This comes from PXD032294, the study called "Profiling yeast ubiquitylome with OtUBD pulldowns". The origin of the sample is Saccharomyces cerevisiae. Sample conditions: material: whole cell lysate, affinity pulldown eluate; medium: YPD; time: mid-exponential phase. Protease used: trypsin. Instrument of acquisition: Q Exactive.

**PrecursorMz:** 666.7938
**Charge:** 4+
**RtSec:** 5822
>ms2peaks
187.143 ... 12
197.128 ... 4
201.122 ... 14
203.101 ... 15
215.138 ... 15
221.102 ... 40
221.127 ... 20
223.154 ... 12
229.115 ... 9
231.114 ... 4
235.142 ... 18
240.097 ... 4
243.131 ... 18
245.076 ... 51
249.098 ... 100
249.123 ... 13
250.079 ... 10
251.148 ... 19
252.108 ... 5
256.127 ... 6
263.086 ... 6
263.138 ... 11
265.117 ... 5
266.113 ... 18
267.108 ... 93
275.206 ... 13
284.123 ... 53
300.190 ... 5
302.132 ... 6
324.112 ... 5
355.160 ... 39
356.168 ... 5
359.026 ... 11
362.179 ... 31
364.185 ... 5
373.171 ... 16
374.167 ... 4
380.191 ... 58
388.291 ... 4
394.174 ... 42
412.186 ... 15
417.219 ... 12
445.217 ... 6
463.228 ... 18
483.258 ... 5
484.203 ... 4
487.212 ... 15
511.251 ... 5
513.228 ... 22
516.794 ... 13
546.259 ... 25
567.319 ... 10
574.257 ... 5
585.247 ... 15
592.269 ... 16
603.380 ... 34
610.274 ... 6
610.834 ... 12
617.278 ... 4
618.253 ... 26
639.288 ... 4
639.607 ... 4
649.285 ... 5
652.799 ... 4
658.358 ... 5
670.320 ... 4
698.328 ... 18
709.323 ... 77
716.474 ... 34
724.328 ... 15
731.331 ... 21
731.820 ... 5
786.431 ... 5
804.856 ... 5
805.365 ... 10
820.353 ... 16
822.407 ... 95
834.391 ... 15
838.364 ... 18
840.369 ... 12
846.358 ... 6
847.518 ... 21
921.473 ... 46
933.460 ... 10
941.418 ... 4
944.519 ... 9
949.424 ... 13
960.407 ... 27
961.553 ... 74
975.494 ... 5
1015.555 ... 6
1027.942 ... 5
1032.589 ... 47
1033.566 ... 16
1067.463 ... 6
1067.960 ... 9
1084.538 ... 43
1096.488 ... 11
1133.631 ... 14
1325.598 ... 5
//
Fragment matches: y2+ +ED (263.09), y4+ +HI (513.23), y6+ +FA (731.33), y7+ +D (846.36), y8+ +N (960.41), y13++ (804.86), y14++ +A (840.37), y18++ (1027.94), b2+ +EH (267.11), b3+ +L (380.19), b5+ +TE (610.27), b7+ +GG (724.33), b8+ +N (838.36), y2-H2O+ (245.08), b2-H2O+ (249.10), b3-H2O+ (362.18), b4-H2O+ (463.23), b5-H2O+ (592.27), b6-H2O+ (649.29), b8-H2O+ (820.35), b9-H2O++ (484.20), b19-H2O++ (1067.46), b19-NH3++ (1067.96), int. AFH (356.17)
First choice: EHLTEGGNM[Oxidation]AFHNHLNDFAHIED (99%)
Modifications: oxidation on M9 | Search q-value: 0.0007 | Protein match: Inorganic phosphate transporter PHO84 (PHO84, P25297) | Location: 19-41 | Precursor neutral mass: 2663.146 Da | Cleavage: one end was not made by the enzyme